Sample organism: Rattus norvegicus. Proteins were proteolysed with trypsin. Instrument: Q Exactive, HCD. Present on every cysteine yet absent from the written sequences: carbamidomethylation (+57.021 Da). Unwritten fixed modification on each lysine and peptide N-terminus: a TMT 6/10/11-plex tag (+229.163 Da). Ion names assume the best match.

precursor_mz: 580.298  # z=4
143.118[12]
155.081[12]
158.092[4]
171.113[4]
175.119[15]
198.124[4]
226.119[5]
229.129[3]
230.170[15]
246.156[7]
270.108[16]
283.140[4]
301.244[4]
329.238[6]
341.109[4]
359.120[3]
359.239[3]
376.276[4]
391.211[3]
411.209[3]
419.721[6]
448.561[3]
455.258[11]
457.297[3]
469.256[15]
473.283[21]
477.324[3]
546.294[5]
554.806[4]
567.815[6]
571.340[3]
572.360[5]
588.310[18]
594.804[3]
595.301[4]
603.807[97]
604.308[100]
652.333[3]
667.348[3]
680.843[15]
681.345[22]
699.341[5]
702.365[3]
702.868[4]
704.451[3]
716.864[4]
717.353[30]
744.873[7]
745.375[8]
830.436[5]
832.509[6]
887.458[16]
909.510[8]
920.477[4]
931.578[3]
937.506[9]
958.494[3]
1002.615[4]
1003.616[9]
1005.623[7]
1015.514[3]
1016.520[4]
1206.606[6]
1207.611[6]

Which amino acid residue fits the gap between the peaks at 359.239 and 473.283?
Taking the difference yields 114.044, in agreement with asparagine (N), residue mass 114.043.

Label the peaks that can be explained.
mz,ion
175.119,y(1) +R
246.156,y(2) +A
359.239,y(3) +L
473.283,y(4) +N
588.310,y(5) +D
717.353,y(6) +E
830.436,y(7) +L
887.458,y(8) +G
958.494,y(9) +A
1015.514,y(10) +G
391.211,b(4)^2
419.721,b(5)^2 +G
937.506,b(6) +V
469.256,b(6)^2
546.294,b(8)^2 +PG
1206.606,b(9) +D
603.807,b(9)^2
652.333,b(10)^2 +P
680.843,b(11)^2 +G
744.873,b(13)^2 +AG
158.092,y(1)-17
229.129,y(2)-17
699.341,y(6)-18
411.209,b(5)-17^2
920.477,b(6)-17
594.804,b(9)-18^2
909.510,a(6)
143.118,int. GL-28
155.081,int. PG
171.113,int. GL
226.119,int. PGA
270.108,int. PGD
283.140,int. PGAG
341.109,int. EDN-18
359.120,int. EDN
230.170,intact tag
595.301,b(9)-18^2+i
604.308,b(9)^2+i
681.345,b(11)^2+i
745.375,b(13)^2+i
1016.520,y(10)+i
1207.611,b(9)+i

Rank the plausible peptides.
HREEGVPGDPGAGLEDNLAR, confident

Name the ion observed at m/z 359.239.
The identity of the m/z 359.239 peak is y(3): the last 3 residues (LAR), charge 1+.